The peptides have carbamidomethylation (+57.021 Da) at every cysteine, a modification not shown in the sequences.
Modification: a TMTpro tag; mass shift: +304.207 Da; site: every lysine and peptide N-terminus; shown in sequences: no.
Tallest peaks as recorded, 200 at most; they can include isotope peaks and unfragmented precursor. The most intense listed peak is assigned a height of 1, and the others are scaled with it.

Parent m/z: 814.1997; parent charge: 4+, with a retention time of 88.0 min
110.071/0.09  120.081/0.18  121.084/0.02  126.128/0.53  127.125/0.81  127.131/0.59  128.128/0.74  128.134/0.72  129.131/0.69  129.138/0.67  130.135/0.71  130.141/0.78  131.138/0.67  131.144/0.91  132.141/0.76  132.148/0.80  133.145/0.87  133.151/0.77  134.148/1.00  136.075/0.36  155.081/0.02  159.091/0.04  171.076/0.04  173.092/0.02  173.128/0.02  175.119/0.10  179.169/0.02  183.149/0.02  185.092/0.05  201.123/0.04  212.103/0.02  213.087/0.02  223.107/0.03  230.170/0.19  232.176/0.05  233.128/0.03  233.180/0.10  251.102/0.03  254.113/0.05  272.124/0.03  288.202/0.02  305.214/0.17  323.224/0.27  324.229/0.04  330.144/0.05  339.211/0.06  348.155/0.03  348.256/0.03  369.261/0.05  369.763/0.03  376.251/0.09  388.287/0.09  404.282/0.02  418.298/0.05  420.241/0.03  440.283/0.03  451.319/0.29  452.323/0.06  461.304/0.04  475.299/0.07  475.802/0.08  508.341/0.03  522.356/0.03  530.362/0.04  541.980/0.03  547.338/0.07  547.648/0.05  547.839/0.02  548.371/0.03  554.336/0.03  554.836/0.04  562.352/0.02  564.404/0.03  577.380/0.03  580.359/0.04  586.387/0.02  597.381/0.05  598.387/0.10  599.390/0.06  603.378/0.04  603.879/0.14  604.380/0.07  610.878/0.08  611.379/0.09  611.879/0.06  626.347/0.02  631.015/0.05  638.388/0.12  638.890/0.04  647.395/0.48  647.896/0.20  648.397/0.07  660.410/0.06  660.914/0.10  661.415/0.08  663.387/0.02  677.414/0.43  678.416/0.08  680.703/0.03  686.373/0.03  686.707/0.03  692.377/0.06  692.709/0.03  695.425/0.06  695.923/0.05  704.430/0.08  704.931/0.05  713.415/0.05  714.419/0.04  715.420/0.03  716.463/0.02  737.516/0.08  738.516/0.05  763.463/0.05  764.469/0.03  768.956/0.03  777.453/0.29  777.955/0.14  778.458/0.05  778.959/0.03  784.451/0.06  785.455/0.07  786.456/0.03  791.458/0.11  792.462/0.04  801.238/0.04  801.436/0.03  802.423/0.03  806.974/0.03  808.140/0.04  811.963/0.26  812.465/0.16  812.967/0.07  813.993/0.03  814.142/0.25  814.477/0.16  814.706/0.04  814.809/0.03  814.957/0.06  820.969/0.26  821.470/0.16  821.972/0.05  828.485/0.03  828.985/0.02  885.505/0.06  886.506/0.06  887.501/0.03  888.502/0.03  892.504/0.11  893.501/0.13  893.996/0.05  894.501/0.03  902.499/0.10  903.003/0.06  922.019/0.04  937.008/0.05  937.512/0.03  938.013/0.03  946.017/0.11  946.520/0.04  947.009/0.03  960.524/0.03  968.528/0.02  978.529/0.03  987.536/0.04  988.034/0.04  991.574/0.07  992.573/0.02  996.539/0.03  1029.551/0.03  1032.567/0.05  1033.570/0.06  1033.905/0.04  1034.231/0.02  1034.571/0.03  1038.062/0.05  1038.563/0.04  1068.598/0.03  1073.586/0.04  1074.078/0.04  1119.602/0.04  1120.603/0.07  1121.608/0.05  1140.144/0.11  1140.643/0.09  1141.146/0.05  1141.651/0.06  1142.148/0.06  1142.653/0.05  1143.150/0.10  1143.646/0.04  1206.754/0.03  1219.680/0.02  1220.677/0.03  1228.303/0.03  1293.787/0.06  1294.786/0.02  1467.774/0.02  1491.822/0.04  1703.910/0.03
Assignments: 580.359 [y2 +KE], 677.414 [y3 +P], 339.211 [y3²⁺], 791.458 [y4 +N], 892.504 [y5 +T], 991.574 [y6 +V], 547.338 [b7²⁺], 1206.754 [b8 +L], 603.879 [b8²⁺], 1293.787 [b9 +S], 647.395 [b9²⁺], 777.453 [b11²⁺ +PY], 820.969 [b12²⁺ +S], 902.499 [b13²⁺ +Y], 946.017 [b14²⁺ +S], 996.539 [b15²⁺ +T], 562.352 [y2-H2O], 638.388 [b9-H2O²⁺], 811.963 [b12-H2O²⁺], 893.501 [b13-H2O²⁺], 937.008 [b14-H2O²⁺], 987.536 [b15-H2O²⁺], 1038.062 [b16-H2O²⁺], 1073.586 [b17-H2O²⁺], 155.081 [internal-TA-H2O], 173.092 [internal-TA], 173.128 [internal-LS-CO], 185.092 [internal-SP], 201.123 [internal-LS], 212.103 [internal-NP], 223.107 [internal-YS-CO], 251.102 [internal-YS], 330.144 [internal-SPY-H2O], 348.155 [internal-SPY], 530.362 [internal-PK], 136.075 [immonium Y], 305.214 [intact tag], 126.128 [reporter ion], 127.125 [reporter ion], 127.131 [reporter ion], 128.128 [reporter ion], 128.134 [reporter ion], 129.131 [reporter ion], 129.138 [reporter ion], 130.135 [reporter ion], 130.141 [reporter ion], 131.138 [reporter ion], 131.144 [reporter ion], 132.141 [reporter ion], 132.148 [reporter ion], 133.145 [reporter ion], 133.151 [reporter ion], 134.148 [reporter ion], 547.839 [b7²⁺ iso1], 604.380 [b8²⁺ iso1], 638.890 [b9-H2O²⁺ iso1], 647.896 [b9²⁺ iso1], 648.397 [b9²⁺ iso2], 678.416 [y3 iso1], 777.955 [b11²⁺ iso1], 778.458 [b11²⁺ iso2], 778.959 [b11²⁺ iso3], 792.462 [y4 iso1], 812.465 [b12-H2O²⁺ iso1], 812.967 [b12-H2O²⁺ iso2], 821.470 [b12²⁺ iso1], 821.972 [b12²⁺ iso2], 893.996 [b13-H2O²⁺ iso1], 894.501 [b13-H2O²⁺ iso2], 903.003 [b13²⁺ iso1], 937.512 [b14-H2O²⁺ iso1], 938.013 [b14-H2O²⁺ iso2], 946.520 [b14²⁺ iso1], 988.034 [b15-H2O²⁺ iso1], 992.573 [y6 iso1], 1038.563 [b16-H2O²⁺ iso1], 1074.078 [b17-H2O²⁺ iso1], 1294.786 [b9 iso1]
Best match: RYTIAALLSPYSYSTTAVVTNPKE
Estimated probability: 0.99
Also possible: none found
Formula: C136[13C]14H239N31[15N]4O44; Calculated mass: 3252.7891 Da; Precursor mass error: -6.0 ppm; Backbone bonds with an ion: 13 of 23; Taxon: Homo sapiens; Measured neutral mass: 3252.770 Da
Another precursor seems to contribute: KPDGTLVSFTADFK (3+, m/z 813.47): 451.319 [y1], 598.387 [y2], 713.415 [y3], 784.451 [y4], 1032.567 [y6], 1119.602 [y7]

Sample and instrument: Sample source (organism): Homo sapiens. Proteins were cut into peptides with trypsin. The peptide ions were fragmented by HCD; the mass spectrometer was Orbitrap Exploris 480.